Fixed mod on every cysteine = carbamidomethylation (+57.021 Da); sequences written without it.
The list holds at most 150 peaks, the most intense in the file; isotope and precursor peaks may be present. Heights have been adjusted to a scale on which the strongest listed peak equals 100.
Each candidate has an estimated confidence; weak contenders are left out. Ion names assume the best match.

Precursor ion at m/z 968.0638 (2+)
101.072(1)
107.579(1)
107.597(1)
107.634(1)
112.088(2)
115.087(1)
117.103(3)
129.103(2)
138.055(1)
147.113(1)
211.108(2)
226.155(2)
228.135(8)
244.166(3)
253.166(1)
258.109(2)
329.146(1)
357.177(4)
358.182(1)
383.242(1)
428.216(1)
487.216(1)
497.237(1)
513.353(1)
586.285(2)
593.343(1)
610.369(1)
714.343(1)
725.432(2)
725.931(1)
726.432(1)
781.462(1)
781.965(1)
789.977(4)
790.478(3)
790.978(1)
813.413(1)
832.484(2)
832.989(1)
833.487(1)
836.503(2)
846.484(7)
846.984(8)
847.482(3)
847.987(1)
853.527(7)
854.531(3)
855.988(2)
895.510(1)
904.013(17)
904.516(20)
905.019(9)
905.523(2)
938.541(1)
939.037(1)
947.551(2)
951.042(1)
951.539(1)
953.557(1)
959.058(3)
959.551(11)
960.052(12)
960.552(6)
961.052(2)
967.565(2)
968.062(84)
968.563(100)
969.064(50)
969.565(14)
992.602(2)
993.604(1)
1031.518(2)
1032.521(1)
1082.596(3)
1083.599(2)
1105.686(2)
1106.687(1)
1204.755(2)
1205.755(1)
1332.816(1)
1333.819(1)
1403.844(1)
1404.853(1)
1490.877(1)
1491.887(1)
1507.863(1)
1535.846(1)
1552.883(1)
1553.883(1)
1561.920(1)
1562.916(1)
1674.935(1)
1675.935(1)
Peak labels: Imm-Q (101.072) | Imm-R-NH3 (112.088) | y1-H2O+ (129.103) | y1+ (147.113) | b2-NH3+ (211.108) | y2-H2O+ (226.155) | b2+ (228.135) | y2+ (244.166) | internal QE (258.109) | internal QEA (329.146) | b3+ (357.177) | b3+ M+1 (358.182) | y3-NH3+ (383.242) | b4+ (428.216) | b5-H2O+ (497.237) | y4+ (513.353) | b6+ (586.285) | internal PGVSLR (610.369) | b7+ (714.343) | y15-NH3++ (781.462) | y15-NH3++ M+1 (781.965) | y15++ (789.977) | y15++ M+1 (790.478) | y15++ M+2 (790.978) | b8+ (813.413) | y8-NH3+ (836.503) | b16++ (846.484) | b16++ M+1 (846.984) | b16++ M+2 (847.482) | b16++ M+3 (847.987) | y8+ (853.527) | y8+ M+1 (854.531) | prec-H2O++ (959.058) | prec-NH3++ (959.551) | prec-NH3++ M+1 (960.052) | prec-NH3++ M+2 (960.552) | prec-NH3++ M+3 (961.052) | prec++ (968.062) | prec++ M+1 (968.563) | prec++ M+2 (969.064) | prec++ M+3 (969.565) | y9-NH3+ (992.602) | y9-NH3+ M+1 (993.604) | b10+ (1082.596) | b10+ M+1 (1083.599) | y10-NH3+ (1105.686) | y10-NH3+ M+1 (1106.687) | y11-NH3+ (1204.755) | y11-NH3+ M+1 (1205.755) | y12-NH3+ (1332.816) | y12-NH3+ M+1 (1333.819) | y13-NH3+ (1403.844) | y13-NH3+ M+1 (1404.853) | y14-NH3+ (1490.877) | y14-NH3+ M+1 (1491.887) | a15+ (1507.863) | b15+ (1535.846) | y15-NH3+ (1561.920) | y15-NH3+ M+1 (1562.916) | b16-NH3+ (1674.935) | b16-NH3+ M+1 (1675.935)
Ranking:
1. VQEASAQVLRPGVSLRPK | 99%
Calculated monoisotopic mass: 1934.1061 Da
Cleavages seen: 11 of 17
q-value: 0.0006
Organism: Equus caballus
Neutral mass: 1934.113 Da

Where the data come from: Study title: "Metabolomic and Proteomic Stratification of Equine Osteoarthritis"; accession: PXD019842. In terms of species, the sample is from Equus caballus. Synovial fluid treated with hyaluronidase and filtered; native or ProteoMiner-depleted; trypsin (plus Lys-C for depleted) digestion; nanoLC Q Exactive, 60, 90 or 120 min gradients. Cleaved with trypsin. Mass spectrometer: Q Exactive.